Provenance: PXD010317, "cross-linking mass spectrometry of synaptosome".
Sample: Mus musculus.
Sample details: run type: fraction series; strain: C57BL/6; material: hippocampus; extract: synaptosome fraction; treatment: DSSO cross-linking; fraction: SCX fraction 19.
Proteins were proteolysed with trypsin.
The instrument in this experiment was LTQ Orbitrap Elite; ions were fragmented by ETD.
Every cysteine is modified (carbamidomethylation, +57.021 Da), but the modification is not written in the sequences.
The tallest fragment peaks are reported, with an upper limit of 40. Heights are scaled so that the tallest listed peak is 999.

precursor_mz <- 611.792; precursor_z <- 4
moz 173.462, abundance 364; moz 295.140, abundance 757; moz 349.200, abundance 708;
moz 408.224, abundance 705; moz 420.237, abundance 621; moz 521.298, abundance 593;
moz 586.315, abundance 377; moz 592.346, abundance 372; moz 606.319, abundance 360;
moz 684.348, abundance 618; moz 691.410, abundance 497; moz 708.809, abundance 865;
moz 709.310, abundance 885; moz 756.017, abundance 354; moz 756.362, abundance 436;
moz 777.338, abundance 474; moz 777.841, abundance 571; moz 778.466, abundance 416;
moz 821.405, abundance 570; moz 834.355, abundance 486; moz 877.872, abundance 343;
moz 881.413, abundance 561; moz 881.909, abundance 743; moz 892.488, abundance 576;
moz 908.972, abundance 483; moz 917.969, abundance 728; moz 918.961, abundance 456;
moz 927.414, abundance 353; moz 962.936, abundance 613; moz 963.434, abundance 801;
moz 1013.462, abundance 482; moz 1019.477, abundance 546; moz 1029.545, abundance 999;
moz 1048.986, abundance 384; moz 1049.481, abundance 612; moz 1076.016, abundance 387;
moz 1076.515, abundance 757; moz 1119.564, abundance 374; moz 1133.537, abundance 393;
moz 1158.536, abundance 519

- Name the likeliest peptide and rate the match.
  YNLIAVSNHYGGM[Oxidation]GGGHYTAFAK
P(correct): 99%

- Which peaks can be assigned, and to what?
  295.140 c2
349.200 z3
408.224 c3
420.237 z4
592.346 c5
684.348 z6
691.410 c6
708.809 z14++
709.310 z14++ iso1
777.338 z15++
777.841 z15++ iso1
821.405 z7
834.355 z16++
877.872 z17++
881.413 c17++
881.909 c17++ iso1
892.488 c8
927.414 z18++
962.936 c18++
963.434 c18++ iso1
1013.462 c19++
1019.477 z20++
1029.545 c9
1048.986 c20++
1049.481 c20++ iso1
1076.016 z21++
1076.515 z21++ iso1